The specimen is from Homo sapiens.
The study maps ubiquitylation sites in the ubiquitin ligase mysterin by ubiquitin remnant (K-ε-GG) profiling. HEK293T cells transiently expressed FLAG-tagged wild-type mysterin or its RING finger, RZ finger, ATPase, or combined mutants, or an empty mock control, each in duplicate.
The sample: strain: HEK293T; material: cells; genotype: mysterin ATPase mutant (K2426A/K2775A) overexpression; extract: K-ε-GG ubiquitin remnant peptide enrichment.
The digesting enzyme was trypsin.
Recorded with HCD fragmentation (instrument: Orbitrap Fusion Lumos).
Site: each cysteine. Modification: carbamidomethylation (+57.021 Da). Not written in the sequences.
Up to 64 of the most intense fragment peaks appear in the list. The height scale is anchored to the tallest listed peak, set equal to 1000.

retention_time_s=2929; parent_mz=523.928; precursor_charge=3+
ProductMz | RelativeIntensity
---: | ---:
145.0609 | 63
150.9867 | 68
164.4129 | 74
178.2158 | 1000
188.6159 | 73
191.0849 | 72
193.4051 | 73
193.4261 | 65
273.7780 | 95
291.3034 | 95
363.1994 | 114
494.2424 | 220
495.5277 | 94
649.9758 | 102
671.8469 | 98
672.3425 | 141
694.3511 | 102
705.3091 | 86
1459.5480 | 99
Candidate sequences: {"ASEK[GG]FAQTVMTSR": "fairly high"}
Modified residues: a diglycine remnant of ubiquitin on K4 | Calculated mass: 1568.7617 Da | Intensity explained: 16% | Cleavages seen: 3 of 12 | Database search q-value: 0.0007 | Precursor neutral mass: 1568.762 Da
Fragment assignments: 363.1994 y3; 494.2424 y4; 694.3511 y6